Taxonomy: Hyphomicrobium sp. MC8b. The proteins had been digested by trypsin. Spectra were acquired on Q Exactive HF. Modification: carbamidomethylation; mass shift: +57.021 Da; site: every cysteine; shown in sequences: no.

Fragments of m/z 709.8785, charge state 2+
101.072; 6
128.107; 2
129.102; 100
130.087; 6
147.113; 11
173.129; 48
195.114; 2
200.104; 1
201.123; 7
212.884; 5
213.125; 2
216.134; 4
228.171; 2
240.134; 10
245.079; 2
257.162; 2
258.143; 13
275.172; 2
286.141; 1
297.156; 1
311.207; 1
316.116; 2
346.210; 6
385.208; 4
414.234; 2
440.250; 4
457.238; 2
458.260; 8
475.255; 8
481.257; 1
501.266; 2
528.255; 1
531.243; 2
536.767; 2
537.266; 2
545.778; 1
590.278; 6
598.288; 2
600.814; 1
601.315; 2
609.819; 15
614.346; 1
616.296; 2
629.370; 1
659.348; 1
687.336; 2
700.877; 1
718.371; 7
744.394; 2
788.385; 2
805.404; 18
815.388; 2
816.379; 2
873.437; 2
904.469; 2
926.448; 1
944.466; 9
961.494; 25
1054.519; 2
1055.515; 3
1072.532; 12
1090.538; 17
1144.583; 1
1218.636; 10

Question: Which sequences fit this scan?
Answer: TVKEGVSKDEAQK
Confidence: very high

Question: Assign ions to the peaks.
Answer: 101.07 = imm Q; 129.10 = y(1)-H2O; 130.09 = y(1)-NH3; 147.11 = y(1); 173.13 = a(2); 200.10 = int AQ; 201.12 = b(2); 216.13 = int SK; 228.17 = int VK; 245.08 = int DE; 257.16 = y(2)-H2O; 258.14 = y(2)-NH3; 275.17 = y(2); 286.14 = int EGV; 311.21 = b(3)-H2O; 316.12 = int DEA; 346.21 = y(3); 414.23 = int VKEG; 440.25 = b(4)-H2O; 457.24 = y(4)-H2O; 458.26 = b(4); 475.26 = y(4); 481.26 = y(9)++; 536.77 = y(10)-H2O++; 537.27 = y(10)-NH3++; 545.78 = y(10)++; 590.28 = y(5); 600.81 = y(11)-H2O++; 601.32 = y(11)-NH3++; 609.82 = y(11)++; 614.35 = b(6); 659.35 = y(12)++; 700.88 = precursor-H2O++; 718.37 = y(6); 788.39 = y(7)-NH3; 805.40 = y(7); 904.47 = y(8); 944.47 = y(9)-NH3; 961.49 = y(9); 1072.53 = y(10)-H2O; 1090.54 = y(10); 1144.58 = b(11); 1218.64 = y(11)

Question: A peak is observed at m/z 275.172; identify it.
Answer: m/z 275.172 is labelled y(2), which refers to the last 2 residues (QK), charge 1+.

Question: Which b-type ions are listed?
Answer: b2, b4, b6 and b11.

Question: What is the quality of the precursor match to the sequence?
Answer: The mass error is +0.8 ppm, as the calculated m/z is 709.8779.

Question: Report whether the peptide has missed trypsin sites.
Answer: 2, C-terminal to K3 and K8.